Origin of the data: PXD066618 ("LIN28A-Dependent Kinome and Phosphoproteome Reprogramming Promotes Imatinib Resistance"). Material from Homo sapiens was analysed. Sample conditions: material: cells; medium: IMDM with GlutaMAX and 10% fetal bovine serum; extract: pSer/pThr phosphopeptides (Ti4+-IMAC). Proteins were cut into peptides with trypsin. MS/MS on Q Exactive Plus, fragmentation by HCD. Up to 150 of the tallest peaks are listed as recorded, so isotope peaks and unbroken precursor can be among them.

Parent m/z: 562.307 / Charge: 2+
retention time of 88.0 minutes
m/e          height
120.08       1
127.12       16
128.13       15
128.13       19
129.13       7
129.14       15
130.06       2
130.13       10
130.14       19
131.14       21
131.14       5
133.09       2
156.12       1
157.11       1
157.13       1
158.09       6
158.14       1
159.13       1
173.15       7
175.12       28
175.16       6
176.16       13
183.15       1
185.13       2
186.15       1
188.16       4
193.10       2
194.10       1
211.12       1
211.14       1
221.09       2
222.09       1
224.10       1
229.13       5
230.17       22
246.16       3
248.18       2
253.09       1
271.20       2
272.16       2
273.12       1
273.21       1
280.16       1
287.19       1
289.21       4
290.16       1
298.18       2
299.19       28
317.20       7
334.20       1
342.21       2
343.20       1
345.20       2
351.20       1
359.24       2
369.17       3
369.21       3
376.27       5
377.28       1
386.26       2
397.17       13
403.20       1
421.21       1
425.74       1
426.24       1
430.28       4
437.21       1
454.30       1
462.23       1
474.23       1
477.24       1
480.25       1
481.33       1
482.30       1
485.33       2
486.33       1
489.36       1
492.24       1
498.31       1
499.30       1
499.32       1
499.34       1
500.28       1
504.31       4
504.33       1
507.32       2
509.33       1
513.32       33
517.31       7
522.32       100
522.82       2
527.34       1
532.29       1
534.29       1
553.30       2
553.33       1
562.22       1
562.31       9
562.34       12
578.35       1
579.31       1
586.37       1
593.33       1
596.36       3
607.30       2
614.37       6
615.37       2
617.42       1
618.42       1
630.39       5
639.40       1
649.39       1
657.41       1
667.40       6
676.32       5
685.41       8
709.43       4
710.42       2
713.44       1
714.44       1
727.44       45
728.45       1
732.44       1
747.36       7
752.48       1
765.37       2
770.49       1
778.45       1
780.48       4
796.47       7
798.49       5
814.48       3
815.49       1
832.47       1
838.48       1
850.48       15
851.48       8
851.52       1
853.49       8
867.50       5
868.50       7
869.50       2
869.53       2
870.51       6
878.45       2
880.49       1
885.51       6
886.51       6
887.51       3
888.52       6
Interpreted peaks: y1 +R 175.12; y2 +A 246.16; y3 +L 359.24; y4 +A 430.28; y5 +S 517.31; y6 +L 630.39; y7 +P 727.44; b1 +[+229.1629]-S[+79.9663] 397.17; b3 +PL 607.30; b5 +SA 765.37; b6 +L 878.45; y1-H2O 157.11; y1-NH3 158.09; y2-NH3 229.13; y3-NH3 342.21; y5-H2O 499.30; y5-NH3 500.28; y7-H2O 709.43; y7-NH3 710.42; b3-H3PO4 509.33; b4-H3PO4 596.36; b4-H2O 676.32; b5-H3PO4 667.40; b5-H2O 747.36; b6-H3PO4 780.48; b7-H3PO4 851.52; a1 369.17; a3 579.31; precursor-H3PO4++ 513.32; precursor-H2O++ 553.30; precursor++ 562.31; internal LSA 272.16; internal PLS-H2O 280.16; internal PLS 298.18; internal SALA 343.20; internal PLSA 369.21; internal PLSAL 482.30; internal PLSALA 553.33; whole tag 230.17; tag reporter 127.12; tag reporter 128.13; tag reporter 128.13; tag reporter 129.13; tag reporter 129.14; tag reporter 130.13; tag reporter 130.14; tag reporter 131.14; tag reporter 131.14; y7 isotope 728.45
Candidate: [+229.1629]-S[+79.9663]PLSALAR
Estimated confidence: high
Modified residues: a TMT 6/10/11-plex tag on the N-terminus and phosphorylation on S1
Formula: C43[13C]4H84N12[15N]O16P
Monoisotopic mass: 1122.6001 Da
Explained intensity: 49%
Organism: Homo sapiens
Neutral mass: 1122.599 Da
Order not shown by the fragments: none